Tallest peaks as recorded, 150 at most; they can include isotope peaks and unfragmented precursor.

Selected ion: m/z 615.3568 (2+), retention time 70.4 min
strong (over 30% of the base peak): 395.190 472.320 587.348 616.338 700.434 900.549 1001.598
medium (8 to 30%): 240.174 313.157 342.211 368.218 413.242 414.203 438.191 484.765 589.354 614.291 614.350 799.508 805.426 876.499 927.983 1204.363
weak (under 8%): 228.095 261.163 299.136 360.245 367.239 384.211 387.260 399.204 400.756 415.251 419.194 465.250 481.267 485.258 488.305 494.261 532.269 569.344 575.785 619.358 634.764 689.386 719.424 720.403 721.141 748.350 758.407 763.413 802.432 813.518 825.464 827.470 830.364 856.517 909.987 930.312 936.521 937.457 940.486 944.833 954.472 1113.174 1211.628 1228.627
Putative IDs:
- DITTVLDLALR (confidence 99%)
Modifications: none | Elemental formula: C54H96N14O18 | Theoretical neutral mass: 1228.7027 Da | Precursor error: -3.0 ppm | Bonds covered: 6 of 10 | Measured neutral mass: 1228.699 Da
What each peak is:
472.320 → y(4)
587.348 → y(5)
700.434 → y(6)
799.508 → y(7)
900.549 → y(8)
1001.598 → y(9)
758.407 → b(7)
342.211 → y(3)-NH3
569.344 → y(5)-H2O
413.242 → int(LDLA)
415.251 → int(ITTV)

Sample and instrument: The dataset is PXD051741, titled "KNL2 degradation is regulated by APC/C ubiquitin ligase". Species sampled: Arabidopsis thaliana. Recorded for this sample: extract: IgG bead affinity purification, in-gel tryptic digest. Proteins were proteolysed with trypsin. The measurements were made on maXis.